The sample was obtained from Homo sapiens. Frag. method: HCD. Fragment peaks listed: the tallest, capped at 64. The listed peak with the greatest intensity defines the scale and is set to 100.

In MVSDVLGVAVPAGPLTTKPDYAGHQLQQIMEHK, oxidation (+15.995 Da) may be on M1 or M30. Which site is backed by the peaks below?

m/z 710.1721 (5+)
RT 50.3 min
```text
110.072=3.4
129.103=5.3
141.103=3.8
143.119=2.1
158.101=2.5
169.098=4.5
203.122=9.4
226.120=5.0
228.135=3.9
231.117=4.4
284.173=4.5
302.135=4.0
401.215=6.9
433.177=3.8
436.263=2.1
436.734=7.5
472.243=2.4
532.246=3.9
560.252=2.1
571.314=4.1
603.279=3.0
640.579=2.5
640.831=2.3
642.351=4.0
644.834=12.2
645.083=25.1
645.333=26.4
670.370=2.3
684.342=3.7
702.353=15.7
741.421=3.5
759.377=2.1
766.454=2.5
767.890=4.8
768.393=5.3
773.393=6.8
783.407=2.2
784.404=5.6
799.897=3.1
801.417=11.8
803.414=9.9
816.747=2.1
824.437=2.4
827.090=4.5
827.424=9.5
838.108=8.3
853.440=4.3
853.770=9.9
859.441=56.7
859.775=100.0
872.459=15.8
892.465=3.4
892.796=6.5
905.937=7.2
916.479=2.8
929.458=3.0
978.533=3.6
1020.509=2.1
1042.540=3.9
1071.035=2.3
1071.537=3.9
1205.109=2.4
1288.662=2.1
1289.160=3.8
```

The site is M30, that is, MVSDVLGVAVPAGPLTTKPDYAGHQLQQIM(ox)EHK. Fits M30, not M1: b6 at 645.333, y23+++ at 859.441 and b9 at 872.459.

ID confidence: very high, 99%
What each peak is:
mz,ion
859.775,y23+++ iso1
859.441,y23+++
645.333,b6
872.459,b9
702.353,b7
801.417,b8
803.414,y21+++
827.424,y22+++ iso1
203.122,a2
905.937,y15++
892.796,y24+++ iso1
784.404,y20+++
129.103,y1-H2O
226.120,internal-PAG
284.173,y2
169.098,internal-PA
827.090,y22+++
231.117,b2
302.135,internal-VSD
1042.540,y8
228.135,internal-GVA
1071.537,y18++ iso1
532.246,b5
433.177,b4
141.103,internal-PA-CO
1289.160,y23++ iso1
684.342,b7-H2O
110.072,immonium H
892.465,y24+++
799.897,y13++
929.458,y7
1071.035,y18++
783.407,b8-H2O
1020.509,y17++
1288.662,y23++
560.252,y4